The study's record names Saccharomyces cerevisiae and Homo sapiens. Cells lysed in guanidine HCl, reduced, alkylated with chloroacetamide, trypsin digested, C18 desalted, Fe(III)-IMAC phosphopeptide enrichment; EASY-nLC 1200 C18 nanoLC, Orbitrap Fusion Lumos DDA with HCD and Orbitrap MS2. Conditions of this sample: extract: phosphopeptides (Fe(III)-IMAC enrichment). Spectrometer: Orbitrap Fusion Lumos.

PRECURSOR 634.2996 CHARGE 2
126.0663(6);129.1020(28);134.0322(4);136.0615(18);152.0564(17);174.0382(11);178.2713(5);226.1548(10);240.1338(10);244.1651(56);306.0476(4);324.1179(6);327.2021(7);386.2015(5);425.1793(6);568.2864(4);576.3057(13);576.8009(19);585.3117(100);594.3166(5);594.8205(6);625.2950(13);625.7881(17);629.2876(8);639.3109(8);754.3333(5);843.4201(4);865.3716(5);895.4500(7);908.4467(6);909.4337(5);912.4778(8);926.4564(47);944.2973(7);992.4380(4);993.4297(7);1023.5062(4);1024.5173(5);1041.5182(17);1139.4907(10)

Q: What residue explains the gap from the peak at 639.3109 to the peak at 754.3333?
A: The observed gap, 115.0224, agrees with the residue mass of aspartate (D), 115.0269.

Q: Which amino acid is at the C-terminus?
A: Lysine (K).

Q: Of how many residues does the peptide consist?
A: Its length is 10 residues.

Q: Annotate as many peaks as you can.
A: 244.1651: y2+ +PK; 425.1793: y3+ +T[+79.9663]; 639.3109: y5+ +TL; 754.3333: y6+ +D; 1139.4907: y9+ +EQQ; 386.2015: b3+ +KEQ; 629.2876: b5+ +QD; 843.4201: b7+ +TL; 129.1020: y1-H2O+; 226.1548: y2-H2O+; 327.2021: y3-H3PO4+; 865.3716: y7-NH3+; 912.4778: y8-H3PO4+; 992.4380: y8-H2O+; 993.4297: y8-NH3+; 1041.5182: y9-H3PO4+; 240.1338: b2-H2O+; 926.4564: b8-H3PO4+; 1023.5062: b9-H3PO4+; 585.3117: prec-H3PO4++; 625.2950: prec-H2O++; 625.7881: prec-NH3++; 1024.5173: b9-H3PO4+ M+1

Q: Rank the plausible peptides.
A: KEQQDTLT[+79.9663]PK
Match confidence: secure
Close rivals: n/a

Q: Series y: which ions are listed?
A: y2, y3, y5, y6 and y9.

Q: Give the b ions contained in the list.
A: b3, b5 and b7.

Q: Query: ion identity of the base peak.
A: m/z 585.3117, ion prec-H3PO4++, the whole peptide after loss of phosphoric acid.